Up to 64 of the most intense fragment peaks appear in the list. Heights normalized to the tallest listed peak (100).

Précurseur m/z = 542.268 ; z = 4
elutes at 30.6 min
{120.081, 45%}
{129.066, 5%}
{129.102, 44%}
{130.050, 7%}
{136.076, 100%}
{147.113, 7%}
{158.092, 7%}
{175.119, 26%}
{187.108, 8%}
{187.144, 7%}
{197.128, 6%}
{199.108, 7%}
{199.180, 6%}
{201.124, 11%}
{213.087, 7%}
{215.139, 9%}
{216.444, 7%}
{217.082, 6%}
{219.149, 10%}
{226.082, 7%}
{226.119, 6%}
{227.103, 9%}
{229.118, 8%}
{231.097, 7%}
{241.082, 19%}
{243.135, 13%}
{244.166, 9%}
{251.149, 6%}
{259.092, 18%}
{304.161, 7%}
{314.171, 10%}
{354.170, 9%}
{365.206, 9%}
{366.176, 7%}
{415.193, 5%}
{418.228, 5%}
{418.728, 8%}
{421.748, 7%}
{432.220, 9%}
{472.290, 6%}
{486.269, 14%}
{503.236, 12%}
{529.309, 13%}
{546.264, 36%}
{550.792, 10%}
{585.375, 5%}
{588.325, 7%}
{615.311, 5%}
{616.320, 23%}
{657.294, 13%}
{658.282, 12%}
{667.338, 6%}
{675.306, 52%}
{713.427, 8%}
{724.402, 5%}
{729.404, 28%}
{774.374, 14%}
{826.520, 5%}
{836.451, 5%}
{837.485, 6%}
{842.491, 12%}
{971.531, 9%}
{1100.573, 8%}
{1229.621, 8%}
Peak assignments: 136.08 = Imm-Y, 158.09 = y1-NH3, 175.12 = y1, 201.12 = internal VE-CO, 215.14 = internal LE-CO, 229.12 = internal VE, 231.10 = internal EE-CO, 241.08 = internal EE-H2O, 243.14 = internal LE, 251.15 = b2, 259.09 = internal EE, 304.16 = y2, 365.21 = b6(2+), 366.18 = b3, 415.19 = y3-NH3, 421.75 = b7(2+), 432.22 = y3, 486.27 = b8(2+), 503.24 = b4, 546.26 = y4, 550.79 = b9(2+), 588.33 = a5, 615.31 = b10(2+), 616.32 = b5, 657.29 = y5-H2O, 658.28 = y5-NH3, 675.31 = y5, 729.40 = b6, 774.37 = y6, 842.49 = b7, 971.53 = b8, 1100.57 = b9, 1229.62 = b10
Match: IHDHLLLEEEYVENQER [secure, 99%]
Monoisotopic mass: 2165.0389 Da; Cleavages seen: 15 of 16; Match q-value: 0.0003; Residues whose order the peaks leave open: I1-H2

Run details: Proteolysis was carried out with trypsin. What were the spectra measured on? Q Exactive.